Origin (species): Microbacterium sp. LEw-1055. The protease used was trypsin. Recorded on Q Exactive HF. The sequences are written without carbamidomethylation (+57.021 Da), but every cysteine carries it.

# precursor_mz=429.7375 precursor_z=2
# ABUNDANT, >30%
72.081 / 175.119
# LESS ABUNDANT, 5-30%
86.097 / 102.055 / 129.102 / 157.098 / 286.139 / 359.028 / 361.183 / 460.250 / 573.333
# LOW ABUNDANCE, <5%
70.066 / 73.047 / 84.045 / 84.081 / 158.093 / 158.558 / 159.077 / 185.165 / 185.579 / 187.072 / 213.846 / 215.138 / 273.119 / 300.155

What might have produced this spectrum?
VGELVADR
Chance of being right: 99%
Lower-ranked matches: none

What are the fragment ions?
Imm-V: 72.081
Imm-E-H2O: 84.045
Imm-L/I: 86.097
Imm-E: 102.055
a2: 129.102
b2: 157.098
y1-NH3: 158.093
int(GE-CO): 159.077
y1: 175.119
int(GE): 187.072
y2-NH3: 273.119
b3: 286.139
int(GEL): 300.155
y3: 361.183
y4: 460.250
y5: 573.333

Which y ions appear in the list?
y1, y3, y4 and y5.

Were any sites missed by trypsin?
The peptide contains none.

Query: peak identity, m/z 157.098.
m/z 157.098, ion b2, the first 2 residues (VG), charge 1+.